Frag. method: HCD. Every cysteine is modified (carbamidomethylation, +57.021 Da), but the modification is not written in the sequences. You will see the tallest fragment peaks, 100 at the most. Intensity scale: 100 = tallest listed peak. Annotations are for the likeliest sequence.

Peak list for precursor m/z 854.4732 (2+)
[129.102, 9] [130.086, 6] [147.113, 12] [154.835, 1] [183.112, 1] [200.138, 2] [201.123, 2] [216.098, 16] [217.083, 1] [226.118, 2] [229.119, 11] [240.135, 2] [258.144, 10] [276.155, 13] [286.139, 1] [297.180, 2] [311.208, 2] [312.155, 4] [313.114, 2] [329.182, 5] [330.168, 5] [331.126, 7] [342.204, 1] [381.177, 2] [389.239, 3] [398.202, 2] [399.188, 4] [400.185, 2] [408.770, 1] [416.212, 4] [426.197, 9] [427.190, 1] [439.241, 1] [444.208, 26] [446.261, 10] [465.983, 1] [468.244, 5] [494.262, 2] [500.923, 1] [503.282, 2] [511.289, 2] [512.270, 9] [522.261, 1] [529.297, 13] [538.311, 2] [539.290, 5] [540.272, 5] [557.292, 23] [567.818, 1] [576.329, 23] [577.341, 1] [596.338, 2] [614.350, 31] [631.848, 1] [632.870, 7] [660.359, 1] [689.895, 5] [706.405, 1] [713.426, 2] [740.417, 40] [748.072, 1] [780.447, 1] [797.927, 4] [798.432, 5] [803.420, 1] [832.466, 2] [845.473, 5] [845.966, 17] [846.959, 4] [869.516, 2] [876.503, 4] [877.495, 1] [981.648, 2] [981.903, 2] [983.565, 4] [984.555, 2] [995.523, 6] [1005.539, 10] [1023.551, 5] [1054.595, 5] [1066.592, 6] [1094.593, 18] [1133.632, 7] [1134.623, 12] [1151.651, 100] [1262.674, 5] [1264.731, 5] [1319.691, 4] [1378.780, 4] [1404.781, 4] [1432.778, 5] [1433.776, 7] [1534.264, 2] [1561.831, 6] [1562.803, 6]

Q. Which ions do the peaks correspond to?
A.
147.113,y1
276.155,y2
389.239,y3
446.261,y4
614.350,y6
713.426,y7
869.516,y8
983.565,y9
1054.595,y10
1151.651,y11
576.329,y11++
1264.731,y12
632.870,y12++
1378.780,y13
689.895,y13++
740.417,y14++
797.927,y15++
229.119,b2
330.168,b3
444.208,b4
557.292,b5
995.523,b9
1094.593,b10
1262.674,b12
631.848,b12++
1319.691,b13
660.359,b13++
1432.778,b14
1561.831,b15
129.102,y1-H2O
130.086,y1-NH3
258.144,y2-H2O
1133.632,y11-H2O
1134.623,y11-NH3
567.818,y11-NH3++
312.155,b3-H2O
426.197,b4-H2O
539.290,b5-H2O
540.272,b5-NH3
201.123,a2
416.212,a4
529.297,a5
1066.592,a10
845.473,p-H2O++
845.966,p-NH3++
216.098,int TN
217.083,int DT
226.118,int PAG
313.114,int DTN-H2O
329.182,int TNL
331.126,int DTN
439.241,int PANR
468.244,int PAGLE
538.311,int PANRV
798.432,y15++ M+1
1433.776,b14 M+1

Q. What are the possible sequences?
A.
1. LDTNLPANRVPAGLEK [99%]

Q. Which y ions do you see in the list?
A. y1, y2, y3, y4, y6, y7, y8, y9, y10, y11, y12, y13, y14 and y15.

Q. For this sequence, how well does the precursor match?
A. Calculation gives m/z 854.4730, hence an error of +0.2 ppm.

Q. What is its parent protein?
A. D-dopachrome decarboxylase (DDT, P30046), residues 6 to 21 (not unique: other genes encoding it, 1).

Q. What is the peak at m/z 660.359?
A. m/z 660.359 is labelled b13++, which refers to the first 13 residues (LDTNLPANRVPAG), charge 2+.